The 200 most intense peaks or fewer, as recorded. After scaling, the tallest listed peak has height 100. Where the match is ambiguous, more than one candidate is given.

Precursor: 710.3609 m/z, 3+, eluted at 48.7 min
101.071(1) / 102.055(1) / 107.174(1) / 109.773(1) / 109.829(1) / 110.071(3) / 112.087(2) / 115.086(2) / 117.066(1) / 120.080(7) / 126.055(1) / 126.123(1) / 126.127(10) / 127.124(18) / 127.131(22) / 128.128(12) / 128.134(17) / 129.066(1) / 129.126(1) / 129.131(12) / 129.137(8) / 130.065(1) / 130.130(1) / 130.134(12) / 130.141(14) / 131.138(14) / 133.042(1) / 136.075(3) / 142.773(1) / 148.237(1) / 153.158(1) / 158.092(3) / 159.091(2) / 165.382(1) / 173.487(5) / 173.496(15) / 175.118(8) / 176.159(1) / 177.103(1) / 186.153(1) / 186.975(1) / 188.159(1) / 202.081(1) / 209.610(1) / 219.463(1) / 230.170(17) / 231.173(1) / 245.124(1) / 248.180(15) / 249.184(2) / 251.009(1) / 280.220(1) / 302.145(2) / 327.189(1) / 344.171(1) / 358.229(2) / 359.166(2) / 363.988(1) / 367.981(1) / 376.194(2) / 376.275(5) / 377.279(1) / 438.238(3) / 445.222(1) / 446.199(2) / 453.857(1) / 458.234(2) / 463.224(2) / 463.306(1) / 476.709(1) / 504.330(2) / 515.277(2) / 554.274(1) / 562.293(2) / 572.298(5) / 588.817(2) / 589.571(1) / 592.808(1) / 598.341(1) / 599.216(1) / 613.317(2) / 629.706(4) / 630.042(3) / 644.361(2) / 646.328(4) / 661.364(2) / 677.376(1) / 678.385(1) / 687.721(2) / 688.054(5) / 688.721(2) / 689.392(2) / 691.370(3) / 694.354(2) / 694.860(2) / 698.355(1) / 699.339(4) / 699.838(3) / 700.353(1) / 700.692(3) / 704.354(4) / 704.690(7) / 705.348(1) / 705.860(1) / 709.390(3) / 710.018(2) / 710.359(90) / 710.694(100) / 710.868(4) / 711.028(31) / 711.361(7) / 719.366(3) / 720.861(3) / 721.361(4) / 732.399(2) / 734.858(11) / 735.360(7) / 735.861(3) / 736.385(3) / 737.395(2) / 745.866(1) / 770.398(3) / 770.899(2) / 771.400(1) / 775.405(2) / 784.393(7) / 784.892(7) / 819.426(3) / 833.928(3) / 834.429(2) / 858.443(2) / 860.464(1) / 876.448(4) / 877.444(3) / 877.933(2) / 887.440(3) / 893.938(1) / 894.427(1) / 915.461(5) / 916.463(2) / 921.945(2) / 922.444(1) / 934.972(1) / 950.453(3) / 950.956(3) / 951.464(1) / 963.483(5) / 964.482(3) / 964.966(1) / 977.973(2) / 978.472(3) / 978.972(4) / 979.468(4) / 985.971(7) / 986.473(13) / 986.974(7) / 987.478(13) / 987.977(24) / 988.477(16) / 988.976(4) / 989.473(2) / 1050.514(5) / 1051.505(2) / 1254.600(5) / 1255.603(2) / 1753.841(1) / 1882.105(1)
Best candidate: [TMT6plex]-GGGGGGFRGFSSGSAVVSGGSR
Estimated confidence: almost certain, 99%
Modifications: a TMT 6/10/11-plex tag on the N-terminus | Error: -0.2 ppm | Matched intensity: 67% | From protein: Keratin, type II cytoskeletal 2 epidermal (KRT2, P35908) | Taxon: Homo sapiens | Precursor neutral mass: 2128.061 Da | Order not fixed by the main ion series: G9-F10, G19-S21
Fragment annotation:
112.09 → immonium R-NH3
120.08 → immonium F
126.12 → tag reporter
126.13 → tag reporter
127.12 → tag reporter
127.13 → tag reporter
128.13 → tag reporter
128.13 → tag reporter
129.13 → tag reporter
129.13 → tag reporter
129.14 → tag reporter
130.13 → tag reporter
130.13 → tag reporter
130.14 → tag reporter
131.14 → tag reporter
158.09 → y1-NH3
175.12 → y1
202.08 → int SGG
230.17 → cleaved tag
231.17 → cleaved tag 13C
245.12 → y2-NH3
302.15 → y3-NH3
359.17 → y4-NH3
376.19 → y4
438.24 → b8 2+
446.20 → y5-NH3
458.23 → b9-NH3 2+
463.22 → y5
515.28 → b5
562.29 → y6
572.30 → b6
661.36 → y7
691.37 → a7
699.34 → b14 2+
699.84 → b14 2+ 13C
704.35 → p-H2O 3+
704.69 → p-NH3 3+
705.86 → y15 2+
710.36 → p 3+
710.69 → p 3+ 13C
711.03 → p 3+ 13C2
711.36 → p 3+ 13C3
719.37 → b7
732.40 → y8
734.86 → b15 2+
735.36 → b15 2+ 13C
735.86 → b15 2+ 13C2
784.39 → b16 2+
784.89 → b16 2+ 13C
819.43 → y9
833.93 → b17 2+
834.43 → b17 2+ 13C
858.44 → b8-NH3
876.45 → y10
877.44 → y10 13C
915.46 → b9-NH3
916.46 → b9-NH3 13C
921.95 → y21 2+
922.44 → y21 2+ 13C
963.48 → y11
964.48 → y11 13C
977.97 → b21 2+
978.47 → b21 2+ 13C
978.97 → b21 2+ 13C2
979.47 → b21 2+ 13C3
1050.51 → y12
1254.60 → y14
1255.60 → y14 13C

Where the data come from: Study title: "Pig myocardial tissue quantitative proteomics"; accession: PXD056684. Organism: Sus scrofa domesticus. Recorded for this sample: strain: Large White; material: myocardial tissue. Proteolysis: trypsin. The fragmentation method was HCD, and the measurements were made on Orbitrap Fusion.